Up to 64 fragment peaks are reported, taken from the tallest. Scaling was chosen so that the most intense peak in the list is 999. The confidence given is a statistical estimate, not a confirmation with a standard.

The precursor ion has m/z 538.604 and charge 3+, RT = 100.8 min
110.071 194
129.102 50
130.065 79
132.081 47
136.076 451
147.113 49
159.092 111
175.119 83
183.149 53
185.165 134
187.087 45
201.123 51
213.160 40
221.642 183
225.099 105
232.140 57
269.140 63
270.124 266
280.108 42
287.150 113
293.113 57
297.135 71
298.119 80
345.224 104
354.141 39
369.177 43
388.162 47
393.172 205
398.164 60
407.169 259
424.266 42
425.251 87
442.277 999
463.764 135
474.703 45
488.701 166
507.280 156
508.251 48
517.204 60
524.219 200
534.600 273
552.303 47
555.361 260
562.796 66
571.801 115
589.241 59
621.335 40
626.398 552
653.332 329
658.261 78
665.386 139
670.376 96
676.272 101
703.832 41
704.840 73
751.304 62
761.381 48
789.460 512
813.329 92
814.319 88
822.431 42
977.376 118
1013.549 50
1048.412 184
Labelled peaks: no ion series assigned
Proposed peptide: unidentified

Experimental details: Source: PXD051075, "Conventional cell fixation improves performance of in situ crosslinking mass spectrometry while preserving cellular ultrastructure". The study's record names Escherichia coli and Homo sapiens. Conditions of this sample: strain: A549; material: cells; treatment: 4% formaldehyde fixation; dose: 1 mM labeling reagent; time: 30 min labeling; medium: Ham's F-12K with 10% FBS. Proteolytic enzyme: trypsin. The instrument was Orbitrap Eclipse, and the fragmentation method was HCD.